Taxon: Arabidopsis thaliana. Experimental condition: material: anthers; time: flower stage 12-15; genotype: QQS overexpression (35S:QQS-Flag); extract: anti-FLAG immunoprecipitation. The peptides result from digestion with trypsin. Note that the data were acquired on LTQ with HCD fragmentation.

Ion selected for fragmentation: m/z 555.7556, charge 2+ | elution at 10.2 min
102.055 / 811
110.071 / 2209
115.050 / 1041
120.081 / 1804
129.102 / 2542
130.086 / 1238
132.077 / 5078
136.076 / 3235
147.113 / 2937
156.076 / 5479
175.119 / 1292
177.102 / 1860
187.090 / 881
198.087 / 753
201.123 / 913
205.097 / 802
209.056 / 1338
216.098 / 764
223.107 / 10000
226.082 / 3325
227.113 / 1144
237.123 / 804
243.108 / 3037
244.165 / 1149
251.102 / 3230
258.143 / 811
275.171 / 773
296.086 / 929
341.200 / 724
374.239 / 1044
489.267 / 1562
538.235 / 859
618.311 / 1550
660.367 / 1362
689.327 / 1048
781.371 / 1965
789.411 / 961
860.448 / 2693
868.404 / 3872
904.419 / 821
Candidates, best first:
1) NQSYEDNIK | almost certain, 99%
Modified residues: none
Theoretical neutral mass: 1109.4989 Da
Mass error: -2.0 ppm
Share of listed intensity explained: 34%
Bond coverage: 6 of 8
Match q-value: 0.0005
Measured neutral mass: 1109.497 Da
Order taken from the database: N1-Q2, N7-I8
Annotation:
E immonium	102.055
y1-H2O	129.102
y1-NH3	130.086
Y immonium	136.076
y1	147.113
b2-NH3	226.082
b2	243.108
y3	374.239
y4	489.267
y5	618.311
y6	781.371
y7	868.404